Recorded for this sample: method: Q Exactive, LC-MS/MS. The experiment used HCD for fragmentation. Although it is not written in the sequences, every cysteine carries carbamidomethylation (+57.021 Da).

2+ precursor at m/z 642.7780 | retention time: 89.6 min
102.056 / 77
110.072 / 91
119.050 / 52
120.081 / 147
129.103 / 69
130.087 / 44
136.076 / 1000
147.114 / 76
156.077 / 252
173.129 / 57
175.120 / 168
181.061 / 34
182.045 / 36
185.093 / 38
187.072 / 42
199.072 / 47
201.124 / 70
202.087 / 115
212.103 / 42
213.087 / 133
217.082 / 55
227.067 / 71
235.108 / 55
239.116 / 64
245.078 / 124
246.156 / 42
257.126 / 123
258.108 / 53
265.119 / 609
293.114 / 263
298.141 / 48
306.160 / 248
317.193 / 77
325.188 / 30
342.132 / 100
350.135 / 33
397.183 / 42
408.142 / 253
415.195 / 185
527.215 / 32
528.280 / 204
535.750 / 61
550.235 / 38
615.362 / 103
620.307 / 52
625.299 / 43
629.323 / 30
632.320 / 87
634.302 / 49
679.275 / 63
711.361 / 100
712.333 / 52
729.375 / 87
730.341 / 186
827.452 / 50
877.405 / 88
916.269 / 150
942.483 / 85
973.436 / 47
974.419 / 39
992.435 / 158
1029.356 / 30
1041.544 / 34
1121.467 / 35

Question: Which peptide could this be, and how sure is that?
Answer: YEDFSN(+0.98)LGTTH, 99%

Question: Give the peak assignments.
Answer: 102.06 (imm. E), 110.07 (imm. H), 120.08 (imm. F), 136.08 (imm. Y), 156.08 (y1), 217.08 (int. ED-CO), 227.07 (int. ED-H2O), 235.11 (int. FS), 239.12 (y2-H2O), 245.08 (int. ED), 257.13 (y2), 265.12 (a2), 293.11 (b2), 350.14 (int. DFS), 397.18 (y4-H2O), 408.14 (b3), 415.20 (y4), 528.28 (y5), 625.30 (y6-H2O), 712.33 (y7-H2O), 730.34 (y7), 877.41 (y8), 974.42 (y9-H2O), 992.44 (y9)

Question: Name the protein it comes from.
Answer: Cytochrome b-c1 complex subunit 2, mitochondrial (UQCRC2, P22695), residues 71 to 81.